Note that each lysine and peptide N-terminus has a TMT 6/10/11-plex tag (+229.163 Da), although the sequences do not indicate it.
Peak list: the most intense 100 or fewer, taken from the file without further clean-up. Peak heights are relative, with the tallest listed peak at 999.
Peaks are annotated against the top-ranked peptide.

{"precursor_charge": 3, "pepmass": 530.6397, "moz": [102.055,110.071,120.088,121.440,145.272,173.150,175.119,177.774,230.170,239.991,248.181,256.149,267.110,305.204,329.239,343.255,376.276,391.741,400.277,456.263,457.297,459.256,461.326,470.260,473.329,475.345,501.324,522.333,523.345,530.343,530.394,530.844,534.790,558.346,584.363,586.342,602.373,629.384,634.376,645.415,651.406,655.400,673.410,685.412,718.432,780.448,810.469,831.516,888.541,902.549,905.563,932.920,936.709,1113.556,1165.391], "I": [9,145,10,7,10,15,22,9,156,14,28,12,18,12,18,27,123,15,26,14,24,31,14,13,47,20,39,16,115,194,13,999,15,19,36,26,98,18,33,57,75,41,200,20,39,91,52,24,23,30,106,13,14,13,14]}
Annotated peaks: 376.28 y1, 523.35 y2, 651.41 y3, 780.45 y4, 459.26 y5^2, 400.28 b2, 501.32 b3, 602.37 b4, 673.41 b5, 810.47 b6, 470.26 b7^2, 634.38 y3-NH3, 584.36 b4-H2O, 655.40 b5-H2O, 473.33 a3, 645.42 a5, 267.11 internal HE, 102.06 immonium E, 110.07 immonium H, 230.17 cleaved tag
Sequence: GLTTAHEQFK - confident, 98%
PTMs: only the fixed ones
Chemical formula: C66[13C]8H118N16[15N]2O20
Calculated monoisotopic mass: 1588.8979 Da
Precursor error: -0.4 ppm
Intensity explained: 43%
Cleavages seen: 8 of 9
Source protein: F-actin cross-linking protein (ACTN1, A0A8I3RT50)
Position in protein: 588-597
Precursor neutral mass: 1588.897 Da
Cleavage: one end was not made by the enzyme
Order not fixed by the main ion series: G1-L2

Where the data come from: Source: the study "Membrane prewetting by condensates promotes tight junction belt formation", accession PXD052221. In terms of species, the sample is from Canis lupus familiaris. Digestion enzyme: trypsin. The mass spectrometer used for acquisition was Orbitrap Fusion Lumos.